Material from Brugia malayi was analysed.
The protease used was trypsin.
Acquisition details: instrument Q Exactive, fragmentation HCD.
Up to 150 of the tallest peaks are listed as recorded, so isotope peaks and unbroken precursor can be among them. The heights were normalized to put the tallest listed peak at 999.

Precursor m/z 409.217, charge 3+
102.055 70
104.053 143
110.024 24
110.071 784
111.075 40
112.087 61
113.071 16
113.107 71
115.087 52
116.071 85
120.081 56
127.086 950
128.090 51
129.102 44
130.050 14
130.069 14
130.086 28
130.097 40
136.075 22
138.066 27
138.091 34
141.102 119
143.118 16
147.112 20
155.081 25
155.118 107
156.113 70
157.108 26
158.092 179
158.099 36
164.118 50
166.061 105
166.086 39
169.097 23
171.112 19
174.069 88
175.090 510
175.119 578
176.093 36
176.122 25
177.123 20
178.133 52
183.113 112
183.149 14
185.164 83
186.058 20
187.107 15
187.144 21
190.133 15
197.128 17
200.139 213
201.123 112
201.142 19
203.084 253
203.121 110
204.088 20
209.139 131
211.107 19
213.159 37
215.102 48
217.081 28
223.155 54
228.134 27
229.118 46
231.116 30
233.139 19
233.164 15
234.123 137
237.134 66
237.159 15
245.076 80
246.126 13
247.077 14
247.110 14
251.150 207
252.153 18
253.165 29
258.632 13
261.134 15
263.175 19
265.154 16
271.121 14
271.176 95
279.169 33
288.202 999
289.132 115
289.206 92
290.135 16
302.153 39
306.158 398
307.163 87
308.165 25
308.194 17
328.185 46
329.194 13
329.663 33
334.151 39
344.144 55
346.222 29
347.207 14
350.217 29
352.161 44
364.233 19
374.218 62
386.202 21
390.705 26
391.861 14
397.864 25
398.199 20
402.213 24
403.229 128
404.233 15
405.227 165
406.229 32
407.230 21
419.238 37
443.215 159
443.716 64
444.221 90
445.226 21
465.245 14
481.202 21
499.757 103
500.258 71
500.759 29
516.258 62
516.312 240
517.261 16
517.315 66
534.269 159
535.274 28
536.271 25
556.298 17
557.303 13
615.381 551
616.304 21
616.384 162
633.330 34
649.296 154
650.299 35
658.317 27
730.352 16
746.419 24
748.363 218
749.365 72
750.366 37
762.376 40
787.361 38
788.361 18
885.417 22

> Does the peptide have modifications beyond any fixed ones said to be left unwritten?
None.

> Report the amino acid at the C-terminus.
R (arginine).

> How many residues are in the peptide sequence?
Residues: 10.

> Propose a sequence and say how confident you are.
1) NLLHVDEVMR 99%

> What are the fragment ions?
y1 at 175.119 | y2 at 306.158 | y3 at 405.227 | y4 at 534.269 | y5 at 649.296 | y6 at 748.363 | y7 at 885.417 | y7++ at 443.215 | y8++ at 499.757 | y9++ at 556.298 | b2 at 228.134 | y1-H2O at 157.108 | y1-NH3 at 158.092 | y2-NH3 at 289.132 | y4-H2O at 516.258 | y4-H2O++ at 258.632 | y6-H2O at 730.352 | b2-NH3 at 211.107 | a2 at 200.139 | int(VDE) at 344.144 | int(LHV) at 350.217 | int(HVD) at 352.161 | int(LLH) at 364.233 | int(LHVD) at 465.245 | int(HVDE) at 481.202 | imm. E at 102.055 | imm. M at 104.053 | imm. H at 110.071 | imm. R-NH3 at 112.087 | imm. H M+1 at 111.075 | y1 M+1 at 176.122 | a2 M+1 at 201.142 | y2-NH3 M+1 at 290.135 | y2 M+1 at 307.163 | y2 M+2 at 308.165 | y3 M+1 at 406.229 | y7++ M+1 at 443.716 | y8++ M+1 at 500.258 | y8++ M+2 at 500.759 | y4-H2O M+1 at 517.261 | y4 M+1 at 535.274 | y5 M+1 at 650.299 | y6 M+1 at 749.365 | y6 M+2 at 750.366

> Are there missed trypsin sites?
Missed sites: 0.

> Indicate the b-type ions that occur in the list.
b2.

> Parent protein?
BMA-CCT-6, isoform a (bma-cct-6, A0A0K0IYN9), residues 521 to 530.

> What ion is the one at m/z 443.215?
You are looking at y7++ at m/z 443.215, which corresponds to the last 7 residues (HVDEVMR), charge 2+.